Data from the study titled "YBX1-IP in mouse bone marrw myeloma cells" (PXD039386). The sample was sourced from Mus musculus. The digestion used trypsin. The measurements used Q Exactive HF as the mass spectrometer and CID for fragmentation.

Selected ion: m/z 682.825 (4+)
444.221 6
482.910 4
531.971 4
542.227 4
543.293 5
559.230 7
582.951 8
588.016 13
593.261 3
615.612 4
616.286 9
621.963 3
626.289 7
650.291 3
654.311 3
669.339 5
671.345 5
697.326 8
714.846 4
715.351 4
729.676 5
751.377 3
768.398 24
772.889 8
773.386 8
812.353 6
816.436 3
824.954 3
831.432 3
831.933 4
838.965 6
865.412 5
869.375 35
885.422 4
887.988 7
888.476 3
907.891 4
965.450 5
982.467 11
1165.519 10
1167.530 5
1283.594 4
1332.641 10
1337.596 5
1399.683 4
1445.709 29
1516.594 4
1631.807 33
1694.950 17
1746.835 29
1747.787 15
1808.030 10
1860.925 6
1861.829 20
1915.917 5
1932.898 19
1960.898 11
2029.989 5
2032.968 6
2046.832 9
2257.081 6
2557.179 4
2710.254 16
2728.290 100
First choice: DRPQEADGIDSVIVVDNVPQVGPDR + a calcium ion in place of two protons (+37.947 Da) (site open) [probable]
Protein's organism: Mus musculus
Peak assignments: 444.221: y4; 543.293: y5; 559.230: y10-NH3++; 626.289: b5; 671.345: y6; 697.326: b6; 714.846: y13-NH3++; 715.351: y13-NH3++ 13C; 751.377: y7-NH3; 768.398: y7; 772.889: y14++; 773.386: y14++ 13C; 812.353: b7; 865.412: y16-NH3++; 869.375: b8; 982.467: b9; 1283.594: b12; 1445.709: y13; 1631.807: y15; 1746.835: y16; 1747.787: b16; 1861.829: b17; 1932.898: a18; 1960.898: b18; 2728.290: parent